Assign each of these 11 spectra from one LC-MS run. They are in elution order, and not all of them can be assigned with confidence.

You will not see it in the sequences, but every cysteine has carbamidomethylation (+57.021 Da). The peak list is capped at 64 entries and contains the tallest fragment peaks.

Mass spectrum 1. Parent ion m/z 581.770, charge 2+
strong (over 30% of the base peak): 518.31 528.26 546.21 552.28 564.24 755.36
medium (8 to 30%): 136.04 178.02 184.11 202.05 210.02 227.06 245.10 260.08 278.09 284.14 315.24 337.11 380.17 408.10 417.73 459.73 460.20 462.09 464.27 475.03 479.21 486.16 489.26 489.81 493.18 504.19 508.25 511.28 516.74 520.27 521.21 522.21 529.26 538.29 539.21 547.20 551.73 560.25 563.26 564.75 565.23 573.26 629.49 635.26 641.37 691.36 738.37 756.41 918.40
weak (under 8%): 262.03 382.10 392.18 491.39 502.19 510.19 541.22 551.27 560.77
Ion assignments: y4 (528.26), y6 (755.36), b4 (522.21), y5 (641.37), y4 13C (529.26), b2-H2O (227.06), y7 (918.40), b3 (408.10), y7 2+ (459.73), a3 (380.17), b4-H2O (504.19), b2 (245.10), Y immonium (136.04), b5 (635.26), y2 (284.14), y8 2+ (516.74), y6-NH3 (738.37), y6 13C (756.41), y4-H2O (510.19)
Ranked matches:
* [Carbamyl]-SNYNLPM[Oxidation]HK (90%)
Modified residues: carbamylation on the N-terminus and oxidation on M7
Chemical formula: C49H75N15O16S
Explained intensity: 33%
Cleavages seen: 6 of 8
Source protein: Large ribosomal subunit protein uL4 (RPL4, P36578)
Observed mass: 1161.525 Da

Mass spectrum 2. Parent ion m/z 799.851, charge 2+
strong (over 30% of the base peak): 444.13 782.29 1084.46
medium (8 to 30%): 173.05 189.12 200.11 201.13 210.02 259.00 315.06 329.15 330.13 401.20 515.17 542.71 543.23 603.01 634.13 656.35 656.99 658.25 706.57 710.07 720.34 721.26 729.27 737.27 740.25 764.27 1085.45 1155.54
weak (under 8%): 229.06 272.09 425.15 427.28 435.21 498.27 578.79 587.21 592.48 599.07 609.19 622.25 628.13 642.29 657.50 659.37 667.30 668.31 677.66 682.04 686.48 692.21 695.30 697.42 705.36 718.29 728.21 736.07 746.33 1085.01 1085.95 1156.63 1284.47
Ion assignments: y10 (1084.46), b4 (444.13), y6 (658.25), b3 (315.06), y11 (1155.54), y10 2+ (542.71), y7 (729.27), b5 (515.17), y6 13C (659.37), y2-NH3 (229.06), y11 13C (1156.63), y12 (1284.47)
Ranked matches:
* [Carbamyl]-AAEEAPEEAPEDAAR (30%)
Observed mass: 1597.687 Da

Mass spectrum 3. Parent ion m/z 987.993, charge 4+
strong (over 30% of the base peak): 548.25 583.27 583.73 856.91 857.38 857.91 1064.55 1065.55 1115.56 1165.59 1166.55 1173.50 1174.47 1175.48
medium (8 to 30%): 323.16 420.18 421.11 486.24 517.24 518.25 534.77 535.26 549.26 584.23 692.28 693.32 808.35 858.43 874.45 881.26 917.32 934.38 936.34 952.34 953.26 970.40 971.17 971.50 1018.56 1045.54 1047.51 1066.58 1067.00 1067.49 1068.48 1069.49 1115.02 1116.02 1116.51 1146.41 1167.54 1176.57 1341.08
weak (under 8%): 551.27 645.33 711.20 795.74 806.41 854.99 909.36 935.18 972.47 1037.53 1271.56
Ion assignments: b10 (1173.50), y11 (1165.59), y11 2+ (583.27), y16 2+ (856.91), y11 13C (1166.55), y21 2+ (1115.56), y9 2+ (486.24), y10 (1068.48), y10 2+ (534.77), y10 13C (1069.49), y15 2+ (808.35), b6 (692.28), a3 (323.16), b9 (1045.54), b8 (917.32), y20 2+ (1067.00), y8 (874.45), y13 2+ (711.20), b16 2+ (909.36)
Ranked matches:
* [Carbamyl]-GSYNRAPQQQPPPQQPPPPQPPPQQPPPPPSYSPAR (30%)
Observed mass: 3947.943 Da

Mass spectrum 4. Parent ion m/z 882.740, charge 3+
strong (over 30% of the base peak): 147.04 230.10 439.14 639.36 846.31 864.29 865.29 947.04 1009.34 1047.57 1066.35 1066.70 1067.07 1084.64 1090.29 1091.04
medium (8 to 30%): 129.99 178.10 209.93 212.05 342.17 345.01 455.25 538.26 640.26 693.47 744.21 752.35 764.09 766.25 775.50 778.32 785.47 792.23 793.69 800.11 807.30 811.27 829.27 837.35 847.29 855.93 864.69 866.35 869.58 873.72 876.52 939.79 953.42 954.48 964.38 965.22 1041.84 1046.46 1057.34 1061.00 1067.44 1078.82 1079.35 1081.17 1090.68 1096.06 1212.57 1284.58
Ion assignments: y3 (439.14), y9 (1084.64), y5 (639.36), y8 (953.42), b3 (342.17), y4 (538.26), y8 13C (954.48), b2-NH3 (212.05), b4 (455.25), y12 2+ (744.21), y6 (752.35), y10 (1212.57), y5 13C (640.26)
Ranked matches:
* [Carbamyl]-GKLIEAEDNM[Oxidation]NCQMSNITVTYR (60%)
Observed mass: 2645.198 Da

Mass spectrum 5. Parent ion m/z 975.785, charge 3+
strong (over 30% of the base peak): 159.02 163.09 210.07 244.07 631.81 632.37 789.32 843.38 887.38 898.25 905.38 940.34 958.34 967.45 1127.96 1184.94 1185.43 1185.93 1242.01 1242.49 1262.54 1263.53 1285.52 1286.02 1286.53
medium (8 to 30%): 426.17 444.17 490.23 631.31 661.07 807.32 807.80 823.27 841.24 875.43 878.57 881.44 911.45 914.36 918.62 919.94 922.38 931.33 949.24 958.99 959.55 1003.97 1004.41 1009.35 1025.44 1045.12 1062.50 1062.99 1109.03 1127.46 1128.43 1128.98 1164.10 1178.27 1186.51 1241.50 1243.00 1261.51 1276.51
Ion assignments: none made
Ranked matches: no peptide assigned
Observed mass: 2924.333 Da

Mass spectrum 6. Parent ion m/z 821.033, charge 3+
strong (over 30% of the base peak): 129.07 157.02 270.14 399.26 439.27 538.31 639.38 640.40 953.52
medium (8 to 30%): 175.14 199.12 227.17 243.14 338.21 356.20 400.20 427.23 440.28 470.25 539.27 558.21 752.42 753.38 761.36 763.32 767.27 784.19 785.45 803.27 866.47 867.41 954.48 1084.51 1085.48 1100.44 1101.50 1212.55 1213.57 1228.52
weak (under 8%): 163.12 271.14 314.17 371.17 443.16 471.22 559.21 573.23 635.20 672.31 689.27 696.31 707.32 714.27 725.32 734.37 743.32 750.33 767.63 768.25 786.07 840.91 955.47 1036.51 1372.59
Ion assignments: y5 (639.38), y3 (439.27), y8 (953.52), b3 (399.26), b2 (270.14), b1 (157.02), a1 (129.07), y5 13C (640.40), y4 (538.31), y6 (752.42), y8 13C (954.48), y7 (866.47), y9 (1084.51), y2 (338.21), b4 (470.25), y3 13C (440.28), y1 (175.14), b3 13C (400.20), y10 (1212.55), y9 13C (1085.48), y6 13C (753.38), y7 13C (867.41), y4 13C (539.27), y10 13C (1213.57), y6-H2O (734.37), b6-H2O (696.31), b6 (714.27), b4 13C (471.22), a3 (371.17), b11 2+ (689.27), y11 (1372.59)
Ranked matches:
* [Carbamyl]-LIEAEDNM[Oxidation]NCQMSNITVTYR (85%)
Modified residues: carbamylation on the N-terminus and oxidation on M8
Chemical formula: C99H161N29O38S3
Explained intensity: 72%
Cleavages seen: 16 of 19
Source protein: Small nuclear ribonucleoprotein Sm D3 (SNRPD3, P62318)
Observed mass: 2460.077 Da

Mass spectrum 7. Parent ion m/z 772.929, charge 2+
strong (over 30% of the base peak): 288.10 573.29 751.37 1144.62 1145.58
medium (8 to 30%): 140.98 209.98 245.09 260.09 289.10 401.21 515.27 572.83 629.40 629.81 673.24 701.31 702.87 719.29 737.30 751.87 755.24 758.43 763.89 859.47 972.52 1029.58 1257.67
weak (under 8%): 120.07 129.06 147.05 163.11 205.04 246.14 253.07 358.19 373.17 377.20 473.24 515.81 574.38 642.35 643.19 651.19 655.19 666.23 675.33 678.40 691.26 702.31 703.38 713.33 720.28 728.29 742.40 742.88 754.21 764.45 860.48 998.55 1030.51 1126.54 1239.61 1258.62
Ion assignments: b10 (1144.62), y2 (288.10), b10 13C (1145.58), y5 (629.40), b11 (1257.67), y3 (401.21), b10 2+ (572.83), y11 2+ or b11 2+ (629.81), precursor-H2O 2+ (763.89), y6 (742.40), y9 (998.55), b11-H2O (1239.61), b10-H2O (1126.54), b5 (675.33)
Ranked matches:
* [Carbamyl]-DQM[Oxidation]IKGAIEVLIR (50%)
Observed mass: 1543.843 Da

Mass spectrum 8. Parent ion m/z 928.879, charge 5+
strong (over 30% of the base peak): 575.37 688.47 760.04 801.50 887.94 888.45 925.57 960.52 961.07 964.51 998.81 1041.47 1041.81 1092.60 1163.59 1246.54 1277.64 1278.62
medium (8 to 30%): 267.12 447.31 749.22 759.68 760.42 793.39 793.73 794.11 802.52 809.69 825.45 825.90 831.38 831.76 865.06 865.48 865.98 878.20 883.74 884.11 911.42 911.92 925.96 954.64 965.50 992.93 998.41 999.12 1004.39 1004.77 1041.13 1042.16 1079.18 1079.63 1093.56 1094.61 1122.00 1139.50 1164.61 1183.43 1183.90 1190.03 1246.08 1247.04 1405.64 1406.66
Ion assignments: y8 (964.51), b29 3+ (1041.47), y7 (801.50), y6 (688.47), y11 (1277.64), y9 (1092.60), b28 3+ (998.81), b27 3+ (960.52), y10 (1163.59), b21 3+ or y13 2+ (760.04), y5 (575.37), y11 13C (1278.62), b23 3+ (831.38), b24 3+ (865.06), y9 13C (1093.56), b21 2+ or a11 (1139.50), y10 13C (1164.61), y4 (447.31), b22 3+ (793.73), y7 13C (802.52), b23 2+ (1246.08), y12 (1405.64), b25 3+ (884.11), b16 2+ (825.90), y8 13C (965.50), b22 2+ (1190.03), b33 3+ (1183.43), b30 3+ (1079.18), y12 13C (1406.66), b2 (267.12)
Ranked matches:
* HESGASIKIDEPLEGSEDRIITITGTQDQIQNAQYLLQNSVK as its M+1 isotope (90%)
Modified residues: none
Chemical formula: C198H324N56O72
Explained intensity: 49%
Cleavages seen: 18 of 41
Observed mass: 4639.359 Da (M+1 peak)

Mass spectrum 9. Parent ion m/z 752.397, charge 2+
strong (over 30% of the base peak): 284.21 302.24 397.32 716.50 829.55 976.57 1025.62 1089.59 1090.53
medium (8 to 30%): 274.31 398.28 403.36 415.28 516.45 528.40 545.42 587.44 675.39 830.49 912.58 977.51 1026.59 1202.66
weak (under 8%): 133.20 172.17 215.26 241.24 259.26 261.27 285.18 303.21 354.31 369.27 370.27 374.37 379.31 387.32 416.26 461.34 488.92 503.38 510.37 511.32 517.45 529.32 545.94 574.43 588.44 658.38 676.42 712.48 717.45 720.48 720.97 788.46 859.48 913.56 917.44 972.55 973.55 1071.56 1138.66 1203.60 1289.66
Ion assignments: y9 (1089.59), b3-H2O (284.21), y8 (976.57), b4-H2O (397.32), y9 13C (1090.53), b3 (302.24), y7 (829.55), y6 (716.50), y5 (587.44), b4 (415.28), y2 (274.31), b5 (528.40), y4 (516.45), y3 (403.36), y8 13C (977.51), y10 or a11 (1202.66), b6 (675.39), y9 2+ (545.42), y7 13C (830.49), b2 (215.26), y6 13C (717.45), y5 13C (588.44), b7 (788.46), a4 (387.32), b5-NH3 (511.32), b6-NH3 (658.38), b8 (917.44), b4 13C (416.26), y8 2+ (488.92), b5-H2O (510.37), b6 13C (676.42), b5 13C (529.32), y4 13C (517.45)
Ranked matches:
* [Carbamyl]-GNSIIM[Oxidation]LEALERV (70%)
Observed mass: 1502.779 Da

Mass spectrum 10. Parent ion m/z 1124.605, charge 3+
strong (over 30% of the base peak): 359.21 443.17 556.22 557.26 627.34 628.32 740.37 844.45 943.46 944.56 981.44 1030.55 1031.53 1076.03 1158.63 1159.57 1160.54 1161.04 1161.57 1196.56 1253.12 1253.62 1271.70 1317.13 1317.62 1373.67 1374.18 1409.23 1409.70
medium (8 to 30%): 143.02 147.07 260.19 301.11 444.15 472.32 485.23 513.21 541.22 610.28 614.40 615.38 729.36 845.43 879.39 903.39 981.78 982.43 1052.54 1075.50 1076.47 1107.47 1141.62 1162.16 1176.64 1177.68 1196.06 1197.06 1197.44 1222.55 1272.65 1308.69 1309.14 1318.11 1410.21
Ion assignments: b5 (556.22), b6 (627.34), y10 (1030.55), y26 2+ (1409.23), y24 2+ (1317.13), y10 13C (1031.53), y3 (359.21), y22 2+ (1196.56), b4 (443.17), y11 (1158.63), y25 2+ (1373.67), y8 (844.45), b5 13C (557.26), y23 2+ (1253.12), y12 (1271.70), b7 (740.37), y9 (943.46), y21 2+ (1161.04), y19 2+ (1076.03), b9 (981.44), y11 13C (1159.57), y8 13C (845.43), b10 (1052.54), b6-NH3 (610.28), a3 (301.11), y1 (147.07), y12 13C (1272.65), b12 (1222.55), y6 (614.40), b1 (143.02), y11-NH3 (1141.62), b20 2+ (1107.47), y7 (729.36), y4 (472.32), y2 (260.19), y16 2+ (903.39)
Ranked matches:
* [Carbamyl]-VADNLAIQLAAVTEDKYEILQSVDDAAIVIK (45%)
Observed mass: 3370.793 Da

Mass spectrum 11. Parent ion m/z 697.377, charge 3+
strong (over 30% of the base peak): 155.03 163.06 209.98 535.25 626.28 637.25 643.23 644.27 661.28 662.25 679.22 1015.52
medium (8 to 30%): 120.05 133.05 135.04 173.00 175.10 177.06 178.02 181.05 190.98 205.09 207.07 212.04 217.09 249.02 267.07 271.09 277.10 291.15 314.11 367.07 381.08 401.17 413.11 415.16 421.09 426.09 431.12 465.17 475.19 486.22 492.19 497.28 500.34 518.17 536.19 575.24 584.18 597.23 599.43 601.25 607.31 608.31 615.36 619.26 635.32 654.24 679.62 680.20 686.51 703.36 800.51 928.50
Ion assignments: a1 (163.06), y9 (1015.52), y7 (800.51), y5 (599.43), b1 (190.98), y3 (401.17), b4-H2O (518.17), y4 (500.34), F immonium (120.05), y1 (175.10), y8 (928.50), y6 (686.51)
Ranked matches:
* [Carbamyl]-FESEILEAISQNSVVIIR (75%)
Observed mass: 2089.109 Da

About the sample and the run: Source organism: Homo sapiens. Digestion of the proteins employed trypsin. Peptides were fragmented with HCD and the spectra were recorded on Orbitrap Fusion Lumos. The fragment scans are low resolution (about ±0.5 m/z).